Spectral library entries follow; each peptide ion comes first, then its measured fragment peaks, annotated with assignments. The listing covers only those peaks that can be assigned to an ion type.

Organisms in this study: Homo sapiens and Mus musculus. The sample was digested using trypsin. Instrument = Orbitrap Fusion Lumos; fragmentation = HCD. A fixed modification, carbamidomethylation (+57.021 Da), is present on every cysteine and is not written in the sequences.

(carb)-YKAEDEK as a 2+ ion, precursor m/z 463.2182
147.11 [12] (y1)
179.08 [16] (a1)
201.09 [1] (AE internal)
207.08 [2] (b1)
245.08 [2] (ED internal)
258.14 [40] (y2-H2O)
259.13 [1] (y2-NH3)
276.16 [43] (y2)
316.11 [4] (AED internal)
318.15 [6] (b2-NH3)
329.18 [1] (KAE internal)
335.17 [2] (b2)
351.67 [3] (y6-NH3^2)
360.18 [18] (y6^2)
388.20 [2] (b3-H2O)
391.18 [10] (y3)
406.21 [4] (b3)
444.21 [11] (KAED internal)
445.16 [3] (AEDE internal)
454.70 [6] (precursor-NH3^2)
502.21 [4] (y4-H2O)
520.22 [12] (y4)
573.25 [5] (y5-H2O)
591.26 [100] (y5)
633.25 [5] (b5-NH3)
650.28 [8] (b5)
701.35 [4] (y6-H2O)
719.36 [37] (y6)
Confidence in the match: 90%

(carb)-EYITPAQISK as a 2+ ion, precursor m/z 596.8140
145.06 [13] (a1)
147.11 [4] (y1)
173.06 [44] (b1)
187.14 [2] (IT-CO internal)
201.12 [3] (IS internal)
215.14 [8] (IT internal)
234.15 [6] (y2)
249.16 [11] (YI-CO internal)
277.16 [5] (YI internal)
297.16 [15] (PAQ internal)
308.12 [3] (a2)
322.19 [6] (y6^2)
329.18 [1] (QIS internal)
336.12 [52] (b2)
347.23 [6] (y3)
360.19 [2] (YIT-H2O internal)
372.72 [3] (y7^2)
378.20 [8] (YIT internal)
398.20 [7] (TPAQ internal)
410.24 [8] (PAQI internal)
420.25 [1] (y8-H2O^2)
421.21 [4] (a3)
449.20 [12] (b3)
457.28 [1] (y4-H2O)
458.26 [2] (y4-NH3)
475.29 [6] (y4)
497.27 [3] (PAQIS internal)
501.79 [3] (y9-H2O^2)
532.24 [1] (b4-H2O)
546.33 [5] (y5)
550.25 [8] (b4)
625.37 [2] (y6-H2O)
626.35 [1] (y6-NH3)
643.38 [90] (y6)
726.42 [5] (y7-H2O)
727.40 [1] (y7-NH3)
744.43 [100] (y7)
839.50 [3] (y8-H2O)
857.51 [37] (y8)
1002.56 [1] (y9-H2O)
1020.57 [25] (y9)
Confidence in the match: 90%

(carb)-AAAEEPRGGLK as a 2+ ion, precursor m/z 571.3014
143.08 [10] (AA internal)
147.11 [19] (y1)
158.09 [10] (a2)
186.09 [63] (b2)
201.09 [9] (AE internal)
229.13 [3] (a3)
257.12 [36] (b3)
259.09 [4] (EE internal)
260.20 [3] (y2)
272.12 [7] (AAE internal)
314.20 [4] (y6^2)
330.13 [4] (AEE internal)
374.24 [4] (y4)
378.72 [4] (y7^2)
386.17 [15] (b4)
401.17 [3] (AAEE internal)
434.24 [3] (y8-H2O^2)
443.24 [9] (y8^2)
478.76 [44] (y9^2)
514.28 [57] (y10^2)
515.21 [3] (b5)
530.34 [3] (y5)
562.79 [76] (precursor-NH3^2)
610.37 [4] (y6-NH3)
627.39 [100] (y6)
738.43 [7] (y7-H2O)
756.44 [48] (y7)
867.47 [9] (y8-H2O)
868.45 [4] (y8-NH3)
882.40 [7] (b9)
885.48 [95] (y8)
938.50 [5] (y9-H2O)
956.52 [63] (y9)
967.50 [6] (a10)
978.46 [7] (b10-NH3)
995.49 [17] (b10)
1009.54 [3] (y10-H2O)
1027.55 [27] (y10)
Confidence in the match: 85%